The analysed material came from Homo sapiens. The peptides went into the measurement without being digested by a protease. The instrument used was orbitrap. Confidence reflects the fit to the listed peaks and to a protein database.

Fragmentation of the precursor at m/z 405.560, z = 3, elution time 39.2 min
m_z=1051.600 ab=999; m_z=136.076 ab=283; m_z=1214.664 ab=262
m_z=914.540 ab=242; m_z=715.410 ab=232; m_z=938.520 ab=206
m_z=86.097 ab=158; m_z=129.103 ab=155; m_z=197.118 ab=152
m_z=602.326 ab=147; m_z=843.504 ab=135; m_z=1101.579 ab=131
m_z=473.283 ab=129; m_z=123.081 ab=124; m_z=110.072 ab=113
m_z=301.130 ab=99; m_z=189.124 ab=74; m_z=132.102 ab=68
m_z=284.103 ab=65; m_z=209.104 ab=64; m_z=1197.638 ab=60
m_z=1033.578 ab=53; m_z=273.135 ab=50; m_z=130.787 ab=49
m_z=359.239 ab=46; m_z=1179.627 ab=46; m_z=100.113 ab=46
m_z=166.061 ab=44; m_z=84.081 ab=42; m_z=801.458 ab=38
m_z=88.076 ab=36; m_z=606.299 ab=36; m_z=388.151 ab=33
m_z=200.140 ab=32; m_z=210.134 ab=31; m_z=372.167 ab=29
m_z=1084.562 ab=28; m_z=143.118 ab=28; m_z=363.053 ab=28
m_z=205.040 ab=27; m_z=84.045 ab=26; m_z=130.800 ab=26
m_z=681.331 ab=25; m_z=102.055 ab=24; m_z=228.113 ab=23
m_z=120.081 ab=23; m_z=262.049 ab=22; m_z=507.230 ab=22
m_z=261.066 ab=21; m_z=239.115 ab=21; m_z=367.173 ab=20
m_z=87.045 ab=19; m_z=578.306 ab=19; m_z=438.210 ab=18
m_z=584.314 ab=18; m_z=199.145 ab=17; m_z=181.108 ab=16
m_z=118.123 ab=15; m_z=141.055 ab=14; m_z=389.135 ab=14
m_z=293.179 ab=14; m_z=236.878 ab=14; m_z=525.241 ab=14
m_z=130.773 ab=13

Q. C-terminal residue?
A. Leucine or isoleucine [L/I].

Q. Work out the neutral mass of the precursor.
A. 1213.658 Da [(m/z − 1.00728) × 3].

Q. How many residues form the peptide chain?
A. The peptide is 10 residues long.

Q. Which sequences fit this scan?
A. YHAKLENARL [0.99]

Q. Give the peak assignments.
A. immonium E-H2O at 84.045, immonium K-NH3 at 84.081, immonium L/I at 86.097, immonium E at 102.055, immonium H at 110.072, y1+ at 132.102, immonium Y at 136.076, internal HA-CO at 181.108, internal AK at 200.140, internal HA at 209.104, a2+ at 273.135, b2+ at 301.130, y3+ at 359.239, b3+ at 372.167, y4+ at 473.283, y5-H2O+ at 584.314, y5+ at 602.326, y6+ at 715.410, y7+ at 843.504, y8+ at 914.540, y9+ at 1051.600, p+ at 1214.664

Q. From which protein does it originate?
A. Lamin-B1 (LMNB1, P20700), residues 268 to 277.